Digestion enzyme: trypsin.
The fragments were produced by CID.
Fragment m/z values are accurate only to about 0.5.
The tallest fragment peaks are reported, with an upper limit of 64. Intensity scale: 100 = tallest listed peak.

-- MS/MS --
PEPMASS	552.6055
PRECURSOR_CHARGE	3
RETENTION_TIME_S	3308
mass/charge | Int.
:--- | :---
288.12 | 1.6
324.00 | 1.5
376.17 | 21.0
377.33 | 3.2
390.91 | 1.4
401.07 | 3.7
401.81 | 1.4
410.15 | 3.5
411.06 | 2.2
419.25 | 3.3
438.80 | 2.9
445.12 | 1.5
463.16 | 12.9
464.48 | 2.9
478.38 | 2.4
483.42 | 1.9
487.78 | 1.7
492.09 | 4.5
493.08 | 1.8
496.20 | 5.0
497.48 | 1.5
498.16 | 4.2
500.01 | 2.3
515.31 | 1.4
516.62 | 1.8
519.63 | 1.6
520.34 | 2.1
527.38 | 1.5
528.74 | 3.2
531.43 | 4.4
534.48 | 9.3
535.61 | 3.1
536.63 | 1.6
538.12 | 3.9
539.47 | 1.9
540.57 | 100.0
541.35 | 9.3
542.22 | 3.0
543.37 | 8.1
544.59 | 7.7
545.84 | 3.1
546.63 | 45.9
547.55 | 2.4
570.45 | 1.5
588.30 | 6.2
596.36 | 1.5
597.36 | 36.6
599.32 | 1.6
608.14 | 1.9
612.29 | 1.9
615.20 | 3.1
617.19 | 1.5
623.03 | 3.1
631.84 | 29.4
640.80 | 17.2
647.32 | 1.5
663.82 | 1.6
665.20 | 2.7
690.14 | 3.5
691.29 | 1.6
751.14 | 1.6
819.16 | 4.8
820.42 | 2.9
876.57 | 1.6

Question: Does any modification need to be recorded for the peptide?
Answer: Reportable modification: yes; a TMT 6/10/11-plex tag on the N-terminus and a TMT 6/10/11-plex tag on K11.

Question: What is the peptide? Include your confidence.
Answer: (tmt)-MMPTEGDDSSK(tmt) 99%

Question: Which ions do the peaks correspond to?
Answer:
| m/z | ion |
|---|---|
| 546.63 | precursor-H2O^3 |
| 597.36 | b9^2 |
| 631.84 | b10-H2O^2 |
| 376.17 | y1 |
| 640.80 | b10^2 |
| 463.16 | y2 |
| 534.48 | y8^2 |
| 496.20 | b7^2 |
| 492.09 | b2 |
| 401.07 | b5-H2O^2 |
| 690.14 | b4 |
| 419.25 | y6^2 |
| 377.33 | y1 M+1 |
| 665.20 | y4 |
| 493.08 | b2 M+1 |
| 691.29 | b4 M+1 |

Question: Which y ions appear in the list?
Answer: y1, y2, y4, y6 and y8.

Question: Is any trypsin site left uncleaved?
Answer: None.

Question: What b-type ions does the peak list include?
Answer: b2, b4, b7, b9 and b10.